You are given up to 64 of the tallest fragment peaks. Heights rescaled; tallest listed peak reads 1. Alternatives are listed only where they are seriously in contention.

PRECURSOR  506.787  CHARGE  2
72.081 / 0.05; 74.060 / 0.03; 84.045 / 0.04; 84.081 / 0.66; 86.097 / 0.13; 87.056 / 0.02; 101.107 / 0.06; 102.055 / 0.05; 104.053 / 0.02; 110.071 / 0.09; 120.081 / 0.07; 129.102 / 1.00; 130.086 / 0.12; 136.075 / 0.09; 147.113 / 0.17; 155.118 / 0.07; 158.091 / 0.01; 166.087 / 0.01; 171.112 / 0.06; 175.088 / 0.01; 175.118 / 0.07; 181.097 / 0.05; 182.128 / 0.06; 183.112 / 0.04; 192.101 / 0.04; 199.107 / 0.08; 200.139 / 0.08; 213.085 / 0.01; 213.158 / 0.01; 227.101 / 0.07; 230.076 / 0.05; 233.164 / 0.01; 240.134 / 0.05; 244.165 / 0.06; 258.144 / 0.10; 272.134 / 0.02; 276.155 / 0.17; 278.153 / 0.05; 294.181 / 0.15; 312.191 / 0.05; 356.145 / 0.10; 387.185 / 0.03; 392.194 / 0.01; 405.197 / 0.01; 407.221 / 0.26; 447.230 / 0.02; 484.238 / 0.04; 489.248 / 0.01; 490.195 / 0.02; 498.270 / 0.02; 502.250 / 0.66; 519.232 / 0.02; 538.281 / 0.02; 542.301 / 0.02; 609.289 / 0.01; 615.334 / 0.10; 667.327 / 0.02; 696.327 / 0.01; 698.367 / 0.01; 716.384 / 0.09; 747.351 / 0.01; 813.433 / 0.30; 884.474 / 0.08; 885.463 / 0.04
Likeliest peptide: KAPTIPEEK
Confidence: very strong, 99%
Elemental formula: C45H77N11O15; Calculated mass: 1011.5601 Da; Intensity explained: 83%; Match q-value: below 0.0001; Taxon: Mytilus edulis
Explained peaks:
72.081 / 0.05 "none"; 74.060 / 0.03 "immonium T"; 84.045 / 0.04 "immonium E-18"; 84.081 / 0.66 "immonium K-17"; 86.097 / 0.13 "immonium L/I"; 87.056 / 0.02 "none"; 101.107 / 0.06 "a1"; 102.055 / 0.05 "immonium E"; 104.053 / 0.02 "none"; 110.071 / 0.09 "none"; 120.081 / 0.07 "none"; 129.102 / 1.00 "y1-18"; 130.086 / 0.12 "y1-17"; 136.075 / 0.09 "none"; 147.113 / 0.17 "y1"; 155.118 / 0.07 "none"; 158.091 / 0.01 "none"; 166.087 / 0.01 "none"; 171.112 / 0.06 "internal PT-28"; 175.088 / 0.01 "none"; 175.118 / 0.07 "none"; 181.097 / 0.05 "internal PT-18"; 182.128 / 0.06 "b2-18"; 183.112 / 0.04 "b2-17"; 192.101 / 0.04 "none"; 199.107 / 0.08 "internal PT"; 200.139 / 0.08 "b2"; 213.085 / 0.01 "none"; 213.158 / 0.01 "none"; 227.101 / 0.07 "internal PE"; 230.076 / 0.05 "none"; 233.164 / 0.01 "none"; 240.134 / 0.05 "none"; 244.165 / 0.06 "none"; 258.144 / 0.10 "y2-18"; 272.134 / 0.02 "none"; 276.155 / 0.17 "y2"; 278.153 / 0.05 "none"; 294.181 / 0.15 "internal PTI-18"; 312.191 / 0.05 "internal PTI"; 356.145 / 0.10 "internal PEE"; 387.185 / 0.03 "y3-18"; 392.194 / 0.01 "none"; 405.197 / 0.01 "y3"; 407.221 / 0.26 "y7^2+"; 447.230 / 0.02 "none"; 484.238 / 0.04 "y4-18"; 489.248 / 0.01 "none"; 490.195 / 0.02 "none"; 498.270 / 0.02 "p-17^2+"; 502.250 / 0.66 "y4"; 519.232 / 0.02 "none"; 538.281 / 0.02 "none"; 542.301 / 0.02 "none"; 609.289 / 0.01 "none"; 615.334 / 0.10 "y5"; 667.327 / 0.02 "internal PTIPEE"; 696.327 / 0.01 "none"; 698.367 / 0.01 "y6-18"; 716.384 / 0.09 "y6"; 747.351 / 0.01 "none"; 813.433 / 0.30 "y7"; 884.474 / 0.08 "y8"; 885.463 / 0.04 "none"

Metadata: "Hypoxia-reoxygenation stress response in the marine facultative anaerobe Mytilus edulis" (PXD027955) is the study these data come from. Species sampled: Mytilus edulis. The sample: material: digestive gland mitochondria; extract: phosphoprotein enrichment; treatment: hypoxia-reoxygenation (10 min anoxia, 15 min reoxygenation). Digested with trypsin. Spectra from Q Exactive.